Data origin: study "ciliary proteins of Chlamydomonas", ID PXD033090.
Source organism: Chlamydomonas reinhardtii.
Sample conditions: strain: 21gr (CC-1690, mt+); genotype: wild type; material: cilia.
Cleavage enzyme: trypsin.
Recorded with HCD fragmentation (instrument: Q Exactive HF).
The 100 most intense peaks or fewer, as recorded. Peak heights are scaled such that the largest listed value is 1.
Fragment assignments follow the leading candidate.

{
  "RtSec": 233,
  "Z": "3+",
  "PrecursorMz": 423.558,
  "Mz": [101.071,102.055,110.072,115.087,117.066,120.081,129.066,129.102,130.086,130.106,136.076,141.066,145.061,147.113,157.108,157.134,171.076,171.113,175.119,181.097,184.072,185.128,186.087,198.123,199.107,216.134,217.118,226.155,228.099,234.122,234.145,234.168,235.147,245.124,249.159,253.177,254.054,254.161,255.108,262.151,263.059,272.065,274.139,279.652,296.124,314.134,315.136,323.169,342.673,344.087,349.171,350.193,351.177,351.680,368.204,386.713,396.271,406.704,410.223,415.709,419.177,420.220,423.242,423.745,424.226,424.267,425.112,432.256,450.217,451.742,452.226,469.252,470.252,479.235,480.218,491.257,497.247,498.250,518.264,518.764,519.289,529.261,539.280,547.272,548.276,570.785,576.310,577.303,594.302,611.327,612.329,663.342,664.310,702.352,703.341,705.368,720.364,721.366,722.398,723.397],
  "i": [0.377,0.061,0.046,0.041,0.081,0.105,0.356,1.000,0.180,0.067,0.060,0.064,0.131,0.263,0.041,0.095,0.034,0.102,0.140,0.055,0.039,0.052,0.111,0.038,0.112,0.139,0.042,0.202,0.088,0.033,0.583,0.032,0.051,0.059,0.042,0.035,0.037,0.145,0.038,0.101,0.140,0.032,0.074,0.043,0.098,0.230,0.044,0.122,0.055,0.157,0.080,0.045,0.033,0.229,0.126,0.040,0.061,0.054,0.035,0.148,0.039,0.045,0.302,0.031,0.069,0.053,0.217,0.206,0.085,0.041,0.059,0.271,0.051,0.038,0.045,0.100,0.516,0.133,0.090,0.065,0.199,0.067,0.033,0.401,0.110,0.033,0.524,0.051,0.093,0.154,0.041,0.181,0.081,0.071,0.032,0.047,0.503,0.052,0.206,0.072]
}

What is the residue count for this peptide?
Its length is 11 residues.

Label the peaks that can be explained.
102.055  imm(E)
129.102  y1-H2O
130.086  y1-NH3
130.106  y1-H2O M+1
147.113  y1
216.134  y2-H2O
217.118  y2-NH3
234.145  y2
235.147  y2 M+1
254.161  b2
274.139  y5(2+)
296.124  internal PTD-H2O
314.134  internal PTD
315.136  internal PTD M+1
349.171  y3
350.193  b3-H2O
351.177  b3-NH3
368.204  b3
386.713  y7(2+)
410.223  b7(2+)
450.217  y4
451.742  b8-H2O(2+)
469.252  a4
470.252  a4 M+1
479.235  b4-H2O
480.218  b4-NH3
497.247  b4
498.250  b4 M+1
518.264  b9(2+)
518.764  b9(2+) M+1
529.261  y5-H2O
539.280  internal PKPTD
547.272  y5
548.276  y5 M+1
594.302  b5
663.342  internal PNEPKP
705.368  b6-NH3
722.398  b6
723.397  b6 M+1

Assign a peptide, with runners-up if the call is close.
1. RPNEPKPTDSK - 99%

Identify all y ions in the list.
y1, y2, y3, y4, y5 and y7.

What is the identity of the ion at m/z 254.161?
At m/z 254.161 the ion is b2, which denotes the first 2 residues (RP), charge 1+.

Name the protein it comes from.
TRAF3-interacting protein 1 (CHLRE_11g467739v5, A8JBY2), residues 295 to 305.